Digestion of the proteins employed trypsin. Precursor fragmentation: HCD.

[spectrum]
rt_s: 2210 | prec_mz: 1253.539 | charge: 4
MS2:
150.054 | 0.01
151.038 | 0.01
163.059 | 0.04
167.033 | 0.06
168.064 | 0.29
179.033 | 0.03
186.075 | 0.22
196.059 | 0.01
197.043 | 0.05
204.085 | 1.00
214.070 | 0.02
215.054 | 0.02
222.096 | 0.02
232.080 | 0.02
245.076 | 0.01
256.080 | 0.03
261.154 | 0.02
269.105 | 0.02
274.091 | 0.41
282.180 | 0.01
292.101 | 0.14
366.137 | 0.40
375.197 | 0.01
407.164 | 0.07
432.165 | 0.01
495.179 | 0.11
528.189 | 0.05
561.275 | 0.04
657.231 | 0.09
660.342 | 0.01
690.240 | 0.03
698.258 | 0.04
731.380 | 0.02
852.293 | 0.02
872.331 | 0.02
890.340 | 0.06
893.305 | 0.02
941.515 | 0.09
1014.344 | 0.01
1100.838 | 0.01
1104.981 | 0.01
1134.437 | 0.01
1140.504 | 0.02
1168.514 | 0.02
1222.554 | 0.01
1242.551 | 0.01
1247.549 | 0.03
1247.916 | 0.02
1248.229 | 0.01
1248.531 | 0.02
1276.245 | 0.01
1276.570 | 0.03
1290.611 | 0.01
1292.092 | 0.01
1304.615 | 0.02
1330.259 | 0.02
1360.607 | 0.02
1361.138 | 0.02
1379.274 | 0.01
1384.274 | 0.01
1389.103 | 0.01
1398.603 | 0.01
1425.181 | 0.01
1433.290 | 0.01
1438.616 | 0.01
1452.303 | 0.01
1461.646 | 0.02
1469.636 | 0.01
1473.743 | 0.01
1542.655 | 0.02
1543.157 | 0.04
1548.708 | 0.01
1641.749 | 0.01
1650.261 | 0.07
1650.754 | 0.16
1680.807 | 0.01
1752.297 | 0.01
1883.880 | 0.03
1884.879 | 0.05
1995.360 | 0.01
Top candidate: MHYDQSQPPYYN[+1913.6770]VTAM[+15.9949]NVPIAVWNGGK selected as M+1 - high
Modifications: an N-glycan of composition HexNAc4Hex5NeuAc1 on N12 and oxidation on M16 | Theoretical neutral mass: 5009.1040 Da | Cleavages seen: 10 of 26 | Stretches of unproven order: M1-H2, D4-Q7, P8-V13, T14-V18, P19-I20, G25-K27
Peaks accounted for: 168.06 is HexNAc-2H2O oxonium, 186.08 is HexNAc-H2O oxonium, 204.09 is HexNAc oxonium, 261.15 is y3, 269.11 is b2, 274.09 is NeuAc-H2O oxonium, 282.18 is int PIA, 292.10 is NeuAc oxonium, 366.14 is HexHexNAc oxonium, 375.20 is y4, 432.17 is b3, 528.19 is Hex2HexNAc oxonium, 561.28 is y5, 657.23 is HexHexNAcNeuAc oxonium, 660.34 is y6, 731.38 is y7, 872.33 is b7-H2O, 890.34 is b7, 941.52 is y9, 1330.26 is Y5(3+), 1473.74 is y14, 1548.71 is Y0(2+), 1650.26 is Y1(2+), 1650.75 is Y1(2+) isotope